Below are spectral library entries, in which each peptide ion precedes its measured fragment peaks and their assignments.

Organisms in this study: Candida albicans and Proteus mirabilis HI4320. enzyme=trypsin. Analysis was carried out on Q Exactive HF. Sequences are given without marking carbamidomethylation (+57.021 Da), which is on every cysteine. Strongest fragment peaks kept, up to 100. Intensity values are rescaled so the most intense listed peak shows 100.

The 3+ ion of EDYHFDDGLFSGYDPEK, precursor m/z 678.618
- 120.081 = 100 = F immonium
- 127.087 = 6
- 128.786 = 3
- 128.822 = 3
- 129.102 = 36 = y1-H2O
- 130.086 = 10 = y1-NH3
- 136.076 = 21 = Y immonium
- 141.102 = 4
- 147.112 = 13 = y1
- 152.056 = 3
- 175.119 = 7
- 178.133 = 6
- 183.114 = 3
- 183.149 = 6
- 185.164 = 5
- 187.107 = 20 = y3++
- 193.097 = 4
- 198.122 = 3
- 199.107 = 10 = int PE-CO
- 199.180 = 8
- 201.123 = 10
- 207.112 = 6 = int FS-CO
- 211.143 = 6
- 216.134 = 4
- 223.155 = 12
- 226.118 = 4
- 227.102 = 18 = int PE
- 228.133 = 3
- 229.118 = 8
- 235.108 = 5 = int FS
- 240.133 = 3
- 244.092 = 3
- 247.145 = 3
- 249.159 = 4
- 251.150 = 8
- 255.145 = 3
- 258.144 = 11 = y2-H2O
- 266.123 = 3
- 272.171 = 10
- 274.185 = 4
- 276.154 = 8 = y2
- 284.123 = 6
- 285.134 = 4 = int HF
- 295.650 = 3
- 301.129 = 4 = int YH
- 302.791 = 6
- 302.833 = 10
- 304.177 = 5
- 310.211 = 3
- 322.186 = 7
- 323.205 = 3
- 337.189 = 4
- 342.129 = 5 = int DPE
- 351.203 = 6
- 355.195 = 4 = y3-H2O
- 373.208 = 64 = y3
- 384.200 = 5
- 453.227 = 9
- 454.224 = 4
- 457.287 = 4
- 488.236 = 8 = y4
- 499.192 = 7
- 527.187 = 8 = b4-H2O
- 544.318 = 9
- 545.198 = 8 = b4
- 590.288 = 7
- 651.305 = 6 = y5
- 655.360 = 5
- 672.376 = 8
- 689.352 = 5
- 708.320 = 13 = y6
- 789.276 = 4 = b6-H2O
- 795.353 = 23 = y7
- 803.417 = 9
- 874.449 = 5
- 904.291 = 4
- 942.409 = 5 = y8
- 961.315 = 6
- 979.343 = 15 = b8
- 986.457 = 7
- 1064.439 = 7
- 1076.265 = 4
- 1085.533 = 4
- 1092.421 = 5 = b9
Certainty: secure, 99%

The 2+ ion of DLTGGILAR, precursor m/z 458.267
- 120.081 = 17
- 123.627 = 4
- 129.102 = 16
- 130.086 = 5
- 138.092 = 5
- 141.102 = 13
- 143.118 = 9 = int GI-CO
- 156.102 = 8
- 157.134 = 29 = int LA-CO
- 158.093 = 16 = y1-NH3
- 159.077 = 7 = int TG
- 169.133 = 16
- 171.112 = 5 = int GI
- 175.119 = 50 = y1
- 183.112 = 11
- 183.151 = 4
- 184.097 = 4
- 185.092 = 14
- 185.128 = 12 = int LA
- 187.144 = 4 = int LT-CO
- 197.128 = 17 = int LT-H2O
- 201.124 = 100 = a2
- 204.134 = 7
- 213.086 = 10
- 215.139 = 6 = int LT
- 216.097 = 7 = int TGG
- 218.688 = 6
- 227.113 = 4
- 228.135 = 10 = int GGI
- 229.120 = 13 = b2
- 246.157 = 7 = y2
- 255.110 = 8
- 272.135 = 9
- 286.147 = 4
- 301.187 = 12
- 302.797 = 6
- 303.175 = 7
- 326.171 = 7
- 342.217 = 7 = y3-NH3
- 345.187 = 9
- 356.193 = 10
- 359.241 = 16 = y3
- 373.179 = 9
- 373.225 = 10
- 416.262 = 14
- 441.247 = 10
- 444.255 = 12
- 466.179 = 5
- 472.323 = 5 = y4
- 487.299 = 6
- 488.298 = 6
- 522.265 = 8
- 529.342 = 18 = y5
- 586.366 = 37 = y6
- 591.328 = 18
- 601.378 = 5
- 635.365 = 4
- 687.415 = 44 = y7
- 730.422 = 5
- 803.388 = 5
Certainty: secure, 99%

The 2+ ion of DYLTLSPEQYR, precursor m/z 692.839
- 120.081 = 24
- 129.066 = 5
- 129.102 = 22
- 130.065 = 4
- 130.087 = 9
- 132.081 = 5
- 136.064 = 7
- 136.075 = 30 = Y immonium
- 141.102 = 12
- 142.123 = 6
- 143.081 = 4
- 146.060 = 6
- 147.113 = 20
- 152.057 = 4
- 158.092 = 7 = y1-NH3
- 159.091 = 23
- 169.097 = 10
- 169.133 = 11
- 173.090 = 4
- 173.129 = 4
- 175.118 = 28 = y1
- 186.123 = 5
- 187.087 = 6
- 187.144 = 25
- 197.128 = 27
- 199.108 = 5
- 201.123 = 6
- 204.134 = 5
- 215.138 = 23
- 218.503 = 5
- 226.155 = 12
- 227.103 = 5
- 233.092 = 4
- 233.131 = 8
- 235.129 = 4
- 237.124 = 20
- 244.165 = 74
- 249.161 = 4
- 251.102 = 100 = a2
- 261.124 = 5
- 265.118 = 40
- 267.116 = 5
- 267.146 = 4
- 271.140 = 4
- 272.175 = 6
- 276.172 = 4
- 279.097 = 42 = b2
- 300.173 = 5
- 302.824 = 9
- 310.213 = 16
- 315.204 = 14
- 321.156 = 5 = y2-NH3
- 330.173 = 4
- 347.204 = 19
- 355.161 = 12 = int PEQ
- 360.191 = 5 = int YLT-H2O
- 378.202 = 34 = int YLT
- 392.184 = 7 = b3
- 395.993 = 5
- 406.193 = 4
- 448.191 = 6
- 466.243 = 10 = y3
- 475.220 = 12 = b4-H2O
- 493.224 = 4 = b4
- 606.285 = 9
- 627.104 = 4
- 675.309 = 8 = y5-NH3
- 704.341 = 4
- 707.331 = 20
- 708.322 = 8
- 779.369 = 51 = y6
- 870.401 = 25
- 871.391 = 15
- 892.447 = 26 = y7
- 949.487 = 4
- 952.548 = 4
- 993.498 = 33 = y8
- 1056.474 = 12
- 1107.580 = 5
- 1169.567 = 4
- 1170.539 = 5
Certainty: secure, 99%

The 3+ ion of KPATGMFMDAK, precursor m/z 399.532
- 120.081 = 35 = F immonium
- 121.321 = 2
- 127.087 = 53
- 129.102 = 40 = y1-H2O
- 130.064 = 3
- 130.086 = 28 = y1-NH3
- 136.050 = 3
- 136.062 = 43
- 136.074 = 3
- 141.103 = 2
- 143.118 = 4
- 147.100 = 4
- 147.113 = 47 = y1
- 148.541 = 2
- 152.057 = 20
- 155.067 = 5
- 155.081 = 100
- 158.094 = 5
- 169.097 = 3
- 169.135 = 4
- 172.069 = 3
- 173.128 = 3
- 175.119 = 15
- 186.124 = 4
- 197.129 = 6
- 216.449 = 6
- 218.150 = 8 = y2
- 223.154 = 3
- 226.155 = 26 = b2
- 236.139 = 6
- 239.116 = 3
- 246.181 = 7
- 254.150 = 28
- 266.123 = 3
- 267.112 = 2
- 274.186 = 3
- 284.173 = 5
- 333.176 = 6 = y3
- 342.138 = 2
- 343.233 = 15
- 352.291 = 2
- 359.168 = 3
- 382.249 = 5
- 432.248 = 3
- 440.288 = 5
- 455.266 = 5 = b5
- 458.236 = 5
- 459.233 = 3
- 464.217 = 5 = y4
- 504.288 = 3
- 509.280 = 3
- 522.270 = 3
- 566.529 = 3
- 575.882 = 2
Certainty: secure, 99%

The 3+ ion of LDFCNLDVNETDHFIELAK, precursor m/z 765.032
- 120.081 = 100 = F immonium
- 129.102 = 19 = y1-H2O
- 130.086 = 15 = y1-NH3
- 133.043 = 16 = C(cam) immonium
- 138.091 = 2
- 141.102 = 2
- 143.118 = 6
- 147.113 = 17 = y1
- 155.117 = 3
- 157.134 = 4
- 165.102 = 25
- 169.133 = 3
- 171.113 = 7
- 175.118 = 3
- 183.113 = 20
- 184.071 = 4
- 187.108 = 9
- 191.117 = 3
- 197.129 = 3
- 200.139 = 15 = y2-H2O
- 201.088 = 3
- 201.123 = 18 = a2
- 204.133 = 4
- 211.106 = 3 = b2-H2O
- 215.103 = 4
- 215.138 = 3
- 216.099 = 3
- 218.150 = 18 = y2
- 228.134 = 17
- 229.118 = 29 = b2
- 230.059 = 8
- 235.108 = 12
- 242.149 = 4
- 243.132 = 4
- 244.092 = 3
- 253.091 = 2
- 257.072 = 3
- 258.055 = 6
- 258.106 = 2
- 263.103 = 3
- 275.081 = 18
- 280.108 = 2
- 285.133 = 2
- 291.080 = 2
- 302.807 = 9
- 308.105 = 10
- 326.134 = 3
- 329.145 = 3 = int DVN
- 330.181 = 2
- 331.233 = 8 = y3
- 343.161 = 11 = int NLD
- 354.141 = 2 = int TDH
- 375.203 = 3
- 376.185 = 5 = b3
- 388.166 = 7 = int CNL
- 390.200 = 3 = int FIE
- 393.214 = 3
- 395.154 = 2
- 422.151 = 5 = int FCN
- 423.136 = 6
- 442.224 = 3
- 460.278 = 8 = y4
- 462.236 = 2
- 486.165 = 6
- 501.209 = 3 = int TDHF
- 503.192 = 6 = int CNLD
- 514.234 = 3
- 527.256 = 4 = int HFIE
- 536.227 = 3
- 542.218 = 2
- 573.356 = 9 = y5
- 597.226 = 3
- 602.264 = 3
- 605.247 = 2
- 633.234 = 3 = b5-NH3
- 642.291 = 3
- 650.260 = 3 = b5
- 652.249 = 2
- 720.427 = 9 = y6
- 743.334 = 7
- 744.302 = 5
- 811.320 = 5
- 854.367 = 2
- 857.486 = 6 = y7
- 872.378 = 2
- 874.467 = 3
- 958.388 = 4
- 972.509 = 3 = y8
- 986.414 = 5
- 1071.467 = 3
- 1073.556 = 7 = y9
- 1074.546 = 3
- 1085.492 = 3
- 1200.498 = 5
- 1202.571 = 4
- 1313.604 = 3
- 1316.641 = 7 = y11
- 1415.711 = 3 = y12
- 1530.742 = 2 = y13
- 1541.717 = 2
Certainty: secure, 99%